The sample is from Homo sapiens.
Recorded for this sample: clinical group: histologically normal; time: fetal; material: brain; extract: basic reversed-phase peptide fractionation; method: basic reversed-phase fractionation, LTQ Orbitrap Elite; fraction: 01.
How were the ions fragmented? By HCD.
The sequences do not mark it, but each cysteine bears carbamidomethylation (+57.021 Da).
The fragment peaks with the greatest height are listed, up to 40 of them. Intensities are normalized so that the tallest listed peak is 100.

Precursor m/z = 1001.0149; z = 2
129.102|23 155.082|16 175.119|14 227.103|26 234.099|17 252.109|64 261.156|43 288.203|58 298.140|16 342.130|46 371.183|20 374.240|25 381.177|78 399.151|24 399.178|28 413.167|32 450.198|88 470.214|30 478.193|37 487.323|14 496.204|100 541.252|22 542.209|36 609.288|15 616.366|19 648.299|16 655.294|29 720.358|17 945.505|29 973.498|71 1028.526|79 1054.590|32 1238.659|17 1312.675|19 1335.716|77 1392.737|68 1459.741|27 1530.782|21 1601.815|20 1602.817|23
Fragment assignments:
m/z 261.156: y2 +NK
m/z 374.240: y3 +L
m/z 487.323: y4 +L
m/z 616.366: y5 +E
m/z 1028.526: y9
m/z 1238.659: y11 +PI
m/z 1335.716: y12 +P
m/z 1392.737: y13 +G
m/z 155.082: b2 +PG
m/z 381.177: b4 +PE
m/z 496.204: b5 +D
m/z 609.288: b6 +I
m/z 973.498: b10
m/z 129.102: y1-H2O
m/z 478.193: b5-H2O
m/z 648.299: b7-H2O
m/z 945.505: a10
m/z 227.103: internal-PE
m/z 298.140: internal-PEA
m/z 342.130: internal-PED
m/z 399.151: internal-GPED
m/z 413.167: internal-PEAD
m/z 542.209: internal-PEADE
m/z 655.294: internal-PEADEL
Interpretation: PGPEDIGPPIPEADELLNK 0.99
Modifications: none; Formula: C89H141N21O31; Calculated mass: 2000.0102 Da; Mass error: +2.5 ppm; Explained intensity: 65%; Bonds covered: 11 of 18; Taxon: Homo sapiens; Precursor neutral mass: 2000.015 Da; Order not shown by the fragments: P1-G2, P3-E4, P9-I10, P11-D14, N18-K19